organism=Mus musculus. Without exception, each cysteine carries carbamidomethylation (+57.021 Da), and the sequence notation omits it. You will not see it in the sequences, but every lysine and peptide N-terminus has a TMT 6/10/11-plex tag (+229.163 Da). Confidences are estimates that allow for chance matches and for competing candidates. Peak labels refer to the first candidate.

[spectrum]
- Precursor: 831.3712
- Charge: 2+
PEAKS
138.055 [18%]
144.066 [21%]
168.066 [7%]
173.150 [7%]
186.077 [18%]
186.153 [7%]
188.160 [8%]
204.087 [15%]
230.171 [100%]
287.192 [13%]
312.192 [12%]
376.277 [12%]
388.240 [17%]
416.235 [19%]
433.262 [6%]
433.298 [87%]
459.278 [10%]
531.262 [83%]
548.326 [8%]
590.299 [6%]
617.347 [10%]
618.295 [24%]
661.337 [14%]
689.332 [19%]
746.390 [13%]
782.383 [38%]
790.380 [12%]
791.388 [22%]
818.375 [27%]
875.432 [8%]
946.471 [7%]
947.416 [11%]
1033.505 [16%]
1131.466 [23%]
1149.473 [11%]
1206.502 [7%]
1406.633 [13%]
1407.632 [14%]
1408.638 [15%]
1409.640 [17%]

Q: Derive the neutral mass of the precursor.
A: Take the m/z, subtract 1.00728, multiply what remains by 2, and you get 1660.728 Da.

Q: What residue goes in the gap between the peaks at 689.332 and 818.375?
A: The residue matching the gap of 129.043 is glutamate (E), residue mass 129.043.

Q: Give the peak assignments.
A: 230.17 = tag ion; 287.19 = b1; 376.28 = y1; 388.24 = a2; 416.24 = b2; 433.30 = y2; 531.26 = b3; 548.33 = y3; 590.30 = a4; 617.35 = y4-H3PO4; 618.30 = b4; 661.34 = a5; 689.33 = b5; 746.39 = y5-H3PO4; 782.38 = parent-H3PO4²⁺; 790.38 = a6; 818.38 = b6; 875.43 = y6-H3PO4; 946.47 = y7-H3PO4; 947.42 = b7; 1033.51 = y8-H3PO4

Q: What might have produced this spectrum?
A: GEDSAEES[Phospho]DGK
Estimated confidence: 99%
Other possibilities: none in contention